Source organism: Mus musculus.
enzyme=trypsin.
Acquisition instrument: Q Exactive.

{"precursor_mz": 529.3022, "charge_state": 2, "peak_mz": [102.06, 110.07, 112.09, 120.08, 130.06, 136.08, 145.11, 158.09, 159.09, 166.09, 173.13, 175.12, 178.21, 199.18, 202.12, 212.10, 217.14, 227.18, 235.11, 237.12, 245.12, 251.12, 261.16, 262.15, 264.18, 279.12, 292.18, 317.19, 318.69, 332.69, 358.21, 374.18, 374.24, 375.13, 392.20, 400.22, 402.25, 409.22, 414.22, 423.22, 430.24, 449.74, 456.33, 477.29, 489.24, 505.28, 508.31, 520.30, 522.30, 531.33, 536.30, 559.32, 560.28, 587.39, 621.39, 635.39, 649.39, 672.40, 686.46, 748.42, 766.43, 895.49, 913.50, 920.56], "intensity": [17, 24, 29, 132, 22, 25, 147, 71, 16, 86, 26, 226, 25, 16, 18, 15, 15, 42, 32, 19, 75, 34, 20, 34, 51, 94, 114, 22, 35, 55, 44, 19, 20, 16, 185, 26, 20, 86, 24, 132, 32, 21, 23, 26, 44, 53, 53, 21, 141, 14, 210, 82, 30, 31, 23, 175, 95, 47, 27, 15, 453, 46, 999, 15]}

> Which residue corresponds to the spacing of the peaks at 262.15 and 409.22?
The peaks are 147.07 apart, matching phenylalanine (F) with residue mass 147.07.

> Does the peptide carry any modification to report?
Yes, it has an iTRAQ 4-plex tag on the N-terminus.

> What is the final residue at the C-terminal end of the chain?
The residue is arginine (R).

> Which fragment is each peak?
y_1 +R = 175.12; y_2 +S = 262.15; y_3 +F = 409.22; y_4 +L = 522.30; y_5 +L = 635.39; y_6 +M = 766.43; b_1 +(+144.10)-F = 292.18; b_2 +M = 423.22; b_3 +L = 536.30; b_4 +L = 649.39; y_1-NH3 = 158.09; y_2-NH3 = 245.12; y_3-NH3 = 392.20; y_4-NH3 = 505.28; y_6-H2O = 748.42; a_1 = 264.18; a_3 = 508.31; a_4 = 621.39; parent-H2O 2+ = 520.30; int. LL-CO = 199.18; int. LL = 227.18; int. FS = 235.11; int. LF = 261.16; int. MLL = 358.21; int. LLF = 374.24; imm. R-NH3 = 112.09; imm. F = 120.08; tag ion = 145.11

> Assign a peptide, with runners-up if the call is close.
- (+144.10)-FMLLFSR (confident)

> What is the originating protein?
AP-1 complex subunit sigma-1A (Ap1s1, P61967), residues 4 to 10 (not unique: other genes encoding it, 1).

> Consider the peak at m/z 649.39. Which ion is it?
That peak, m/z 649.39, is b_4: the first 4 residues (FMLL), charge 1+.